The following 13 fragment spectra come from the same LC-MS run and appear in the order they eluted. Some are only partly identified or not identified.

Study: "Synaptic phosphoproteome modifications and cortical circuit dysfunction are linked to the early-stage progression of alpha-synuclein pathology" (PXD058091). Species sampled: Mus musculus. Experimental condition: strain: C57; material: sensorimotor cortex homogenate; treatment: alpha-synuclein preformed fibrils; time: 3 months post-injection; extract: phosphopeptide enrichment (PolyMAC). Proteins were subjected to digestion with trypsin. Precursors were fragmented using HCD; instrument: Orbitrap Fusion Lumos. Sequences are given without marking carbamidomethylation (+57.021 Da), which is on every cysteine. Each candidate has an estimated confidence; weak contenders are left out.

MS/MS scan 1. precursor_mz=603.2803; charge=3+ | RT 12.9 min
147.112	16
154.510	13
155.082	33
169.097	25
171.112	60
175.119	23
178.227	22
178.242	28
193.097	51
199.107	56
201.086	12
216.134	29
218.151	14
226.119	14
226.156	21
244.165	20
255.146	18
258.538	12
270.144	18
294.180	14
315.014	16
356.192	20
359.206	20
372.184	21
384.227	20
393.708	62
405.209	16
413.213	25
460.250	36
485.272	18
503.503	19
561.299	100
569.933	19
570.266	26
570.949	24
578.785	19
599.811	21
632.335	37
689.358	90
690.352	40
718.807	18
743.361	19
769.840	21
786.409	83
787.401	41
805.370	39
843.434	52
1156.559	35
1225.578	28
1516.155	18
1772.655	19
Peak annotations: 175.119 -> y1 +R, 359.206 -> y3 +SP, 460.250 -> y4 +T, 561.299 -> y5 +T, 632.335 -> y6 +A, 689.358 -> y7 +G, 786.409 -> y8 +P, 393.708 -> y8^2, 843.434 -> y9 +G, 1156.559 -> y12 +PSE, 578.785 -> y12^2, 769.840 -> y15^2 +SKS[Phospho], 805.370 -> y16^2 +A, 199.107 -> b2 +TP, 270.144 -> b3 +A, 485.272 -> b5 +SK, 255.146 -> y2-NH3, 413.213 -> y9-H2O^2, 570.266 -> y12-NH3^2, 1225.578 -> y13-H3PO4, 171.112 -> a2, 155.082 -> int. GP, 169.097 -> int. PA, 216.134 -> int. SK, 226.119 -> int. PGA, 384.227 -> int. PASK
Proposed peptides:
1. TPASKS[Phospho]PSEGPGATTSPR 95%
Calculated monoisotopic mass: 1806.8149 Da
Cleavages seen: 12 of 17

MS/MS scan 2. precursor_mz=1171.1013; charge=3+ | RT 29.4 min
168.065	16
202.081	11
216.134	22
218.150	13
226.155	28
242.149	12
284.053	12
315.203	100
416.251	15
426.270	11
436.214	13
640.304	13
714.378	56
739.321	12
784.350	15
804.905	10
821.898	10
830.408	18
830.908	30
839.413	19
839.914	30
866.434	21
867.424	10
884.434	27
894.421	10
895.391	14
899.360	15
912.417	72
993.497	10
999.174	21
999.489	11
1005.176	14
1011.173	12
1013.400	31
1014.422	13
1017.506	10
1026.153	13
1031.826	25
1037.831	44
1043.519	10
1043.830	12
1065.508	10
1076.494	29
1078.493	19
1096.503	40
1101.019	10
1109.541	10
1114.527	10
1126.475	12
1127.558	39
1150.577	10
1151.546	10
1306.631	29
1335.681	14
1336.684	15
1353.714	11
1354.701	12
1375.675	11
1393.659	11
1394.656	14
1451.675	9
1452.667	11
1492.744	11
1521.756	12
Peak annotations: 436.214 -> y4, 739.321 -> y7 +SSE, 899.360 -> y8 +C, 1013.400 -> y9 +N, 1126.475 -> y10 +I
Proposed peptides:
1. S[Phospho]ESDYSDGDNDSINSTSNSNDTINCSSESSSR 25%
2. SESDY[Phospho]SDGDNDSINSTSNSNDTINCSSESSSR 10%
3. SES[Phospho]DYSDGDNDSINSTSNSNDTINCSSESSSR 10%
4. SESDYS[Phospho]DGDNDSINSTSNSNDTINCSSESSSR 5%

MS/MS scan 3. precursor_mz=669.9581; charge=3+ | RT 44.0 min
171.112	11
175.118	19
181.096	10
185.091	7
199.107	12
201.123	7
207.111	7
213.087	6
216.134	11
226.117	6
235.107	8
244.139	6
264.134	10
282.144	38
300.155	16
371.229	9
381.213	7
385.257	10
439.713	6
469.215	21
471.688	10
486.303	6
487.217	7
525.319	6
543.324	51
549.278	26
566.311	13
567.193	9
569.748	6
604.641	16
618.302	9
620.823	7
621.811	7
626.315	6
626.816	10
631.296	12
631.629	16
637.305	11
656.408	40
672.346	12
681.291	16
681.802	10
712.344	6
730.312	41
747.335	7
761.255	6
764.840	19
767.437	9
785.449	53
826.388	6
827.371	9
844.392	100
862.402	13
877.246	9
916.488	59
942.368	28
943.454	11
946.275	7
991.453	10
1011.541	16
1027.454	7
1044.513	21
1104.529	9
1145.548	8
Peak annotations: 175.118 -> y1 +R, 385.257 -> y3 +PL, 486.303 -> y4 +T, 543.324 -> y5 +G, 656.408 -> y6 +L, 785.449 -> y7 +E, 916.488 -> y8 +M, 566.311 -> y10^2 +SK, 672.346 -> y12^2 +PD, 244.139 -> b2 +SR, 877.246 -> b7, 767.437 -> y7-H2O, 747.335 -> y13-NH3^2, 567.193 -> b5-H3PO4, 946.275 -> b8-H2O, 282.144 -> int. ELG-H2O, 300.155 -> int. ELG
Proposed peptides:
1. SRSS[Phospho]S[Phospho]PDSKMELGTPLR 40%
2. SRS[Phospho]SS[Phospho]PDSKMELGTPLR 35%
3. SRS[Phospho]S[Phospho]SPDSKMELGTPLR 10%
4. S[Phospho]RSSS[Phospho]PDSKMELGTPLR 5%

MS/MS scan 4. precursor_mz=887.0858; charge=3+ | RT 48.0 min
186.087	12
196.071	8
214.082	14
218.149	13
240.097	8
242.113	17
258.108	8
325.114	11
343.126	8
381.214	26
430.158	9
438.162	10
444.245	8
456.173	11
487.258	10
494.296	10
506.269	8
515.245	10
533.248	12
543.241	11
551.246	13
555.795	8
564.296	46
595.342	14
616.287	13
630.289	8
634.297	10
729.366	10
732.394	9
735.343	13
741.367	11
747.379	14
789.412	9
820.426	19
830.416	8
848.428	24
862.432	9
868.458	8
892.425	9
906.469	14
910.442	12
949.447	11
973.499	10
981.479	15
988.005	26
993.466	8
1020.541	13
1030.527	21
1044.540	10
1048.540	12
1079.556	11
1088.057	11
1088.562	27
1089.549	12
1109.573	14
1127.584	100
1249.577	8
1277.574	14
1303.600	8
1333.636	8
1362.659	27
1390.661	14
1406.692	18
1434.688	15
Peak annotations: 218.149 -> y2 +AK, 381.214 -> y3 +Y, 494.296 -> y4 +I, 595.342 -> y5 +T, 732.394 -> y6 +H, 789.412 -> y7 +G, 973.499 -> y9 +SP, 487.258 -> y9^2, 1030.527 -> y10 +G, 1127.584 -> y11 +P, 564.296 -> y11^2, 906.469 -> y18^2, 988.005 -> y19^2 +Y, 1044.540 -> y20^2 +I, 1088.057 -> y21^2 +S, 868.458 -> y8-H2O, 1109.573 -> y11-H2O, 1079.556 -> y21-NH3^2, 258.108 -> b3-H3PO4, 993.466 -> b9-H3PO4, 1434.688 -> b14-H3PO4, 242.113 -> int. PGS, 506.269 -> int. PGHTI, 533.248 -> int. PGSPGH, 1088.562 -> y21^2 13C
Proposed peptides:
1. TS[Phospho]SESIYSRPGSSIPGSPGHTIYAK 40%
2. T[Phospho]SSESIYSRPGSSIPGSPGHTIYAK 35%
3. TSS[Phospho]ESIYSRPGSSIPGSPGHTIYAK 25%

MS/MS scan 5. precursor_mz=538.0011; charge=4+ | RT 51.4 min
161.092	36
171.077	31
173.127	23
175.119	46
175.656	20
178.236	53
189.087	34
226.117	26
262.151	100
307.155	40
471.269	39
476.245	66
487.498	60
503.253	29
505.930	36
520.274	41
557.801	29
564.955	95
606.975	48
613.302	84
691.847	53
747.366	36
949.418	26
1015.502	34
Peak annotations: 175.119 -> y1 +R, 262.151 -> y2 +S, 476.245 -> y4 +VD, 613.302 -> y5 +H, 307.155 -> y5^2, 1015.502 -> y9, 557.801 -> y10^2 +V, 691.847 -> y12^2 +HM, 564.955 -> y15^3 +PNV, 189.087 -> b2 +ST, 171.077 -> b2-H2O, 161.092 -> a2
Proposed peptides:
1. STST[Phospho]PNVHMVSTTLHVDSR 65%
2. STS[Phospho]TPNVHMVSTTLHVDSR 25%
3. S[Phospho]TSTPNVHMVSTTLHVDSR 5%

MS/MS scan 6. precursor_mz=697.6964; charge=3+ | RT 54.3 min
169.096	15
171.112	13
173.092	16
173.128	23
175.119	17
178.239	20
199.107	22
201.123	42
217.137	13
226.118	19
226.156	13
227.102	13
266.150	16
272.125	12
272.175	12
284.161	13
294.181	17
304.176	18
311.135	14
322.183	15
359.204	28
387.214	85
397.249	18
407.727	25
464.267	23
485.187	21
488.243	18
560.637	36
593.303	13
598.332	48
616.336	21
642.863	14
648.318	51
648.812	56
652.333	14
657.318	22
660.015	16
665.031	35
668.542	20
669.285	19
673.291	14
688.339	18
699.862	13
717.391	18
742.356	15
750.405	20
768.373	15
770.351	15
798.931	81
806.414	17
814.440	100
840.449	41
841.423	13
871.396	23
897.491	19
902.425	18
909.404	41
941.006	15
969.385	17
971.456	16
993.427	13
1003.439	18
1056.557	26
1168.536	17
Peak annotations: 175.119 -> y1 +R, 359.204 -> y3 +PS, 488.243 -> y4 +E, 616.336 -> y5 +K, 717.391 -> y6 +T, 814.440 -> y7 +P, 407.727 -> y7^2, 464.267 -> y8^2 +L, 1056.557 -> y9 +E, 750.405 -> y13^2, 798.931 -> y14^2 +P, 201.123 -> b2 +LS, 598.332 -> y5-H2O, 840.449 -> y15-H3PO4^2, 397.249 -> b4-H3PO4, 173.128 -> a2, 665.031 -> precursor-H3PO4^3
Proposed peptides:
1. LSLT[Phospho]PTDVKELPTKEPSR 99%
Calculated monoisotopic mass: 2090.0661 Da
Cleavages seen: 11 of 17

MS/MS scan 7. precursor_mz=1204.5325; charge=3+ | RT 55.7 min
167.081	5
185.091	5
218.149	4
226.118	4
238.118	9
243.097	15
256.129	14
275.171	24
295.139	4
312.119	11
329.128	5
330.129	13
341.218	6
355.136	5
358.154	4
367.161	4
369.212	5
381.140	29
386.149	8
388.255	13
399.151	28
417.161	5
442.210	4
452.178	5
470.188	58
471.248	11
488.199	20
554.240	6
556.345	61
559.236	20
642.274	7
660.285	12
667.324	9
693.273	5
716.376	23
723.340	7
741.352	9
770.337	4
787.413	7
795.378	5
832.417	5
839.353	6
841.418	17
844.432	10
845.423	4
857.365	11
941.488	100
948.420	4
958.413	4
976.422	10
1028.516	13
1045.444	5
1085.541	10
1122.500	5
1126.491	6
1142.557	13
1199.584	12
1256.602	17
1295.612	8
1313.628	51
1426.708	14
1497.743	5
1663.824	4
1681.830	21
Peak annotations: 218.149 -> y2 +AK, 275.171 -> y3 +G, 388.255 -> y4 +L, 556.345 -> y6 +PA, 716.376 -> y7 +C, 787.413 -> y8 +A, 844.432 -> y9 +G, 941.488 -> y10 +P, 471.248 -> y10^2, 1028.516 -> y11 +S, 1085.541 -> y12 +G, 1142.557 -> y13 +G, 1199.584 -> y14 +G, 1256.602 -> y15 +G, 1313.628 -> y16 +G, 1426.708 -> y17 +L, 1497.743 -> y18 +A, 1681.830 -> y20 +PS, 841.418 -> y20^2, 243.097 -> b2 +[Acetyl]-AE, 330.129 -> b3 +S, 417.161 -> b4 +S, 488.199 -> b5 +A, 559.236 -> b6 +A, 660.285 -> b7 +T, 1295.612 -> y16-H2O, 1663.824 -> y20-H2O, 832.417 -> y20-H2O^2, 312.119 -> b3-H2O, 399.151 -> b4-H2O, 470.188 -> b5-H2O, 642.274 -> b7-H2O, 770.337 -> b8-H2O, 857.365 -> b9-H3PO4, 167.081 -> int. PS-H2O, 185.091 -> int. PS, 226.118 -> int. PGA, 238.118 -> int. PSA-H2O, 256.129 -> int. PSA, 329.128 -> int. ACP, 369.212 -> int. PSAL, 386.149 -> int. PGAC, 442.210 -> int. CPAL, 554.240 -> int. PGACPA
Proposed peptides:
1. [Acetyl]-AESSAATQS[Phospho]PSVSSSSSGAEPSALGGGGGSPGACPALGAK 65%
2. [Acetyl]-AESSAATQSPSVS[Phospho]SSSSGAEPSALGGGGGSPGACPALGAK 5%
3. [Acetyl]-AESSAATQSPS[Phospho]VSSSSSGAEPSALGGGGGSPGACPALGAK 5%

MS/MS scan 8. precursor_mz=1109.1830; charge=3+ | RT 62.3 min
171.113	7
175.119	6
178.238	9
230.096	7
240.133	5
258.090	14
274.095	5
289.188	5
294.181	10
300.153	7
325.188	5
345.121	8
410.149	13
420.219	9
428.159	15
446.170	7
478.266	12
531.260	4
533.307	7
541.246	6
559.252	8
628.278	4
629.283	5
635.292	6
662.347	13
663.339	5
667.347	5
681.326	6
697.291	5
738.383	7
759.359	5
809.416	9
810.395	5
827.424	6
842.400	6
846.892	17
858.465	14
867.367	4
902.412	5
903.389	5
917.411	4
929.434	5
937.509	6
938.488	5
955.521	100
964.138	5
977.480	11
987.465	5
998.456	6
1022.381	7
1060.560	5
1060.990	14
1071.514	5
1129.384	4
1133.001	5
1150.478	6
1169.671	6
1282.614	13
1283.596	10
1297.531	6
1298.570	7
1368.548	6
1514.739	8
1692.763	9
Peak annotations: 289.188 -> y3 +AAK, 662.347 -> y7, 858.465 -> y9 +PV, 955.521 -> y10 +P, 478.266 -> y10^2, 1169.671 -> y12 +TL, 759.359 -> b7, 937.509 -> y10-H2O, 938.488 -> y10-NH3, 628.278 -> b6-H2O, 842.400 -> b8-H2O, 929.434 -> b9-H2O, 294.181 -> int. PPV, 345.121 -> int. SPC, 446.170 -> int. PCST, 559.252 -> int. PCSTL
Proposed peptides:
1. ISPCSTLTSSTASPPASS[Phospho]PCSTLPPVSTNAAAK 20%
2. ISPCSTLTSSTAS[Phospho]PPASSPCSTLPPVSTNAAAK 15%
3. ISPCSTLTSSTASPPASSPCS[Phospho]TLPPVSTNAAAK 5%

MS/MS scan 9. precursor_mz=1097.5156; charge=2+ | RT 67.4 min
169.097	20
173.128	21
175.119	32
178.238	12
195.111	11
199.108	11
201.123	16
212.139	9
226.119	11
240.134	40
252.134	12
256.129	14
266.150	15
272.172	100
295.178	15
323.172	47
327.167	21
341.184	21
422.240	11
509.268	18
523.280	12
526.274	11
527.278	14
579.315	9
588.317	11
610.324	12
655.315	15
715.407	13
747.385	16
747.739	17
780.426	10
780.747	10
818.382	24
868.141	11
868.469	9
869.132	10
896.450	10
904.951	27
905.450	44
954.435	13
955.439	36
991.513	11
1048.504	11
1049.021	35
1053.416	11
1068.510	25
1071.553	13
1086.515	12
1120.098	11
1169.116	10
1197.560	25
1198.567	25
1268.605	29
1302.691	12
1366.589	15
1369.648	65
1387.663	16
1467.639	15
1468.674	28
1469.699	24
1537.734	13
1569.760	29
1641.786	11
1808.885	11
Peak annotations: 175.119 -> y1 +R, 272.172 -> y2 +P, 1053.416 -> y8, 1366.589 -> y11 +AEL, 1467.639 -> y12 +T, 201.123 -> b2 +SL, 527.278 -> b6, 526.274 -> y5-H3PO4, 655.315 -> y6-H3PO4, 818.382 -> y7-H3PO4, 955.439 -> y8-H3PO4, 1068.510 -> y9-H3PO4, 1197.560 -> y10-H3PO4, 1268.605 -> y11-H3PO4, 1369.648 -> y12-H3PO4, 1569.760 -> y14-H3PO4, 1808.885 -> y17-H3PO4, 904.951 -> y17-H3PO4^2, 509.268 -> b6-H2O, 610.324 -> b7-H2O, 173.128 -> a2, 169.097 -> int. PA, 240.134 -> int. PAA, 256.129 -> int. SPA, 327.167 -> int. SPAA, 341.184 -> int. PAAT, 905.450 -> y17-H3PO4^2 13C, 1198.567 -> y10-H3PO4 13C
Proposed peptides:
1. SLSPAATVTAELHYEQGS[Phospho]PR 99%
Calculated monoisotopic mass: 2193.0103 Da
Cleavages seen: 7 of 19

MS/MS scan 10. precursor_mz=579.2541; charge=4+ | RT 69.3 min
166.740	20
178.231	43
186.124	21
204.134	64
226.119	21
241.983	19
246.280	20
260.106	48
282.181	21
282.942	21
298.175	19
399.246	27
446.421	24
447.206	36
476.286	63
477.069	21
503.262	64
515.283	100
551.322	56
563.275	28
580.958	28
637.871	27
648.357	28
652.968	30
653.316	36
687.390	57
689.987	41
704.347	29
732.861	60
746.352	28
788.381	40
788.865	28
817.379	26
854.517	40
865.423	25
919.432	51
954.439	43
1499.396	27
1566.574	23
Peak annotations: 204.134 -> y2 +GK, 817.379 -> y7, 954.439 -> y8 +H, 704.347 -> y12^2, 732.861 -> y13^2 +G, 260.106 -> b2 +MQ, 186.124 -> y2-H2O, 788.381 -> y14-H2O^2, 788.865 -> y14-NH3^2
Proposed peptides:
1. MQFS[Phospho]FEGPEKVHSSYFEGK 90%
Calculated monoisotopic mass: 2312.9813 Da
Cleavages seen: 6 of 18

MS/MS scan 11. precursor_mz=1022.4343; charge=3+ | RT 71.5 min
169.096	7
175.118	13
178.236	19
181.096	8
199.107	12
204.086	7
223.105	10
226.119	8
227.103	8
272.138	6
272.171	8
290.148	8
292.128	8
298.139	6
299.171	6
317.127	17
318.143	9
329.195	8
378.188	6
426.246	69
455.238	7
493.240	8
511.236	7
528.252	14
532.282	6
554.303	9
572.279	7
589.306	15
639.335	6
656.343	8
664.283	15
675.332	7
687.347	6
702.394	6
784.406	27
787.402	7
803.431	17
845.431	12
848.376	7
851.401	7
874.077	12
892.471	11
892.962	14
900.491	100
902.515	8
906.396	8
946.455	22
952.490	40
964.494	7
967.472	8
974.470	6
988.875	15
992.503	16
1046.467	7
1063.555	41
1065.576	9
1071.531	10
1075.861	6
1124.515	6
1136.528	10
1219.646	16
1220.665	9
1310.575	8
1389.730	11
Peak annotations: 175.118 -> y1 +R, 329.195 -> y3 +PG, 426.246 -> y4 +P, 589.306 -> y5 +Y, 702.394 -> y6 +L, 803.431 -> y7 +T, 900.491 -> y8 +P, 1063.555 -> y9 +Y, 532.282 -> y9^2, 1389.730 -> y12 +PTK, 572.279 -> y5-NH3, 787.402 -> y14-H3PO4^2, 892.471 -> y16-H3PO4^2, 1310.575 -> y23-H3PO4^2, 223.105 -> a2, 318.143 -> int. PGY
Proposed peptides:
1. YSPGYCSSDS[Phospho]PLDS[Phospho]PTKYPTLYPPGR 50%
2. YSPGYCS[Phospho]SDSPLDS[Phospho]PTKYPTLYPPGR 10%
3. YS[Phospho]PGYCSSDSPLDS[Phospho]PTKYPTLYPPGR 10%
4. YSPGYCSS[Phospho]DSPLDS[Phospho]PTKYPTLYPPGR 10%

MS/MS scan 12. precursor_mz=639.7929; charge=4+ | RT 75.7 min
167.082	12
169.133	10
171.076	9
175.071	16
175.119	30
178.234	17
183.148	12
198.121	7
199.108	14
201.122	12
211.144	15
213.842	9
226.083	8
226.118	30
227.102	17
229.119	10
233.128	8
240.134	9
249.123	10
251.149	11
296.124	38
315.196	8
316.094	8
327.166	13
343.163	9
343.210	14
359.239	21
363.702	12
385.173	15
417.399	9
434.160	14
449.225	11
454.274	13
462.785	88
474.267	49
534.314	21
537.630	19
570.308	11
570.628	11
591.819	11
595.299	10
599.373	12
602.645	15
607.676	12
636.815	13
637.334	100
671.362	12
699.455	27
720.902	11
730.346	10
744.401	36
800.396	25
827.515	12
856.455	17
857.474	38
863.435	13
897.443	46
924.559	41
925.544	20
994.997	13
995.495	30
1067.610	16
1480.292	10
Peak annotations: 175.119 -> y1 +R, 359.239 -> y3 +IA, 474.267 -> y4 +D, 637.334 -> y5 +Y, 800.396 -> y6 +Y, 897.443 -> y7 +P, 449.225 -> y7^2, 994.997 -> y16^2, 175.071 -> b2 +SS, 995.495 -> y16^2 13C
Proposed peptides:
1. SSS[Phospho]PEPVTHLKWDDPYYDIAR 85%
Calculated monoisotopic mass: 2555.1370 Da
Cleavages seen: 8 of 20

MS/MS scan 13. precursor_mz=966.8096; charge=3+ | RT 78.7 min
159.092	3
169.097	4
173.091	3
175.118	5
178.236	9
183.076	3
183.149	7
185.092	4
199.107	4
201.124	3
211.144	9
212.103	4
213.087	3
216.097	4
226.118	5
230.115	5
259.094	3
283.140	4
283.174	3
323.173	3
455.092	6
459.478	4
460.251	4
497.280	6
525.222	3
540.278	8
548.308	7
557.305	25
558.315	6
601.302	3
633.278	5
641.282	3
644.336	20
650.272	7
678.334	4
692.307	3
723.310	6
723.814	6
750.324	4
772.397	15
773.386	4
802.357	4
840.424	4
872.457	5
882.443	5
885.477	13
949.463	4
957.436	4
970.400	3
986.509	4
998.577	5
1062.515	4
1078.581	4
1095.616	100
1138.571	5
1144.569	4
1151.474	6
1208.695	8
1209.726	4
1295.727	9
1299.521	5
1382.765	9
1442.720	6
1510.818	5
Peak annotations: 175.118 -> y1 +R, 460.251 -> y4 +PST, 557.305 -> y5 +P, 644.336 -> y6 +S, 772.397 -> y7 +Q, 885.477 -> y8 +L, 998.577 -> y9 +L, 1095.616 -> y10 +P, 548.308 -> y10^2, 1208.695 -> y11 +L, 1295.727 -> y12 +S, 1382.765 -> y13 +S, 1510.818 -> y15 +GA, 723.310 -> b14^2, 540.278 -> y5-NH3, 1078.581 -> y10-NH3, 633.278 -> b6-H3PO4, 1299.521 -> b12-H2O, 650.272 -> b12-H2O^2, 750.324 -> b15-NH3^2, 173.091 -> int. TA, 183.149 -> int. LP-CO, 185.092 -> int. SP, 199.107 -> int. PT, 201.124 -> int. SL, 211.144 -> int. LP, 212.103 -> int. TAG-H2O, 216.097 -> int. SQ, 226.118 -> int. QP, 230.115 -> int. TAG, 723.814 -> b14^2 13C
Proposed peptides:
1. NSQPHS[Phospho]PTSSLTAGASSLPLLQSPPSTR 70%
2. NS[Phospho]QPHSPTSSLTAGASSLPLLQSPPSTR 15%
3. NSQPHSPTSS[Phospho]LTAGASSLPLLQSPPSTR 5%
4. NSQPHSPTS[Phospho]SLTAGASSLPLLQSPPSTR 5%